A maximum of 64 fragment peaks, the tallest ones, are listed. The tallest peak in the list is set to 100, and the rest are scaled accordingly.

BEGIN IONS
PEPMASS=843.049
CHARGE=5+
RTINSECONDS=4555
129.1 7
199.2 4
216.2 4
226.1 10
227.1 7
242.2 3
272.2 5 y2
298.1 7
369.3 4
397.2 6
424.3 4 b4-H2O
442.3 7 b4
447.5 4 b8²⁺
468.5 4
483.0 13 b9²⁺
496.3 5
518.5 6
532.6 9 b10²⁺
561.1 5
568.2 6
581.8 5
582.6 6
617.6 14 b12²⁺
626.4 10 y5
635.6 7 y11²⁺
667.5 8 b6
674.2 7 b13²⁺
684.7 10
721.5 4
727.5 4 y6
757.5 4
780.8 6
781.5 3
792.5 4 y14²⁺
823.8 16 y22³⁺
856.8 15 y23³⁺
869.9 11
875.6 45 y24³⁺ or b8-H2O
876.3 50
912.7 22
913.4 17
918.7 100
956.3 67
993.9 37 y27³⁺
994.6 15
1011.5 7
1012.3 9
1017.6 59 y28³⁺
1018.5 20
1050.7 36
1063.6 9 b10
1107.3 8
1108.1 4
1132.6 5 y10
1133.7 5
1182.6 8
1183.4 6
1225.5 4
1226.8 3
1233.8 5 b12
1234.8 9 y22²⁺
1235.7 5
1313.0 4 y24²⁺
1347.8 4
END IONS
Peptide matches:
1. ISKLPQPEAVVALLQGVQTDREGPTAGWHNGPHTPWAPR [good]
Formula: C189H292N56O54; Calculated mass: 4210.1824 Da; Matched intensity: 37%; Protein match: Protein scribble homolog (Scrib, Q80U72); Residues: 615-653; Measured neutral mass: 4210.209 Da

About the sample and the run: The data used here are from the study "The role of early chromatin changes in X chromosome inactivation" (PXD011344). The sample was prepared from Mus musculus. Sample details: strain: TX1072 female embryonic stem cell line or derived clone; material: embryonic stem cell nuclear extract; extract: anti-FLAG immunoprecipitation, on-bead digest. Enzyme: trypsin. Acquired on Orbitrap Fusion with HCD. Fragment masses are of low resolution, good to about 0.5 m/z.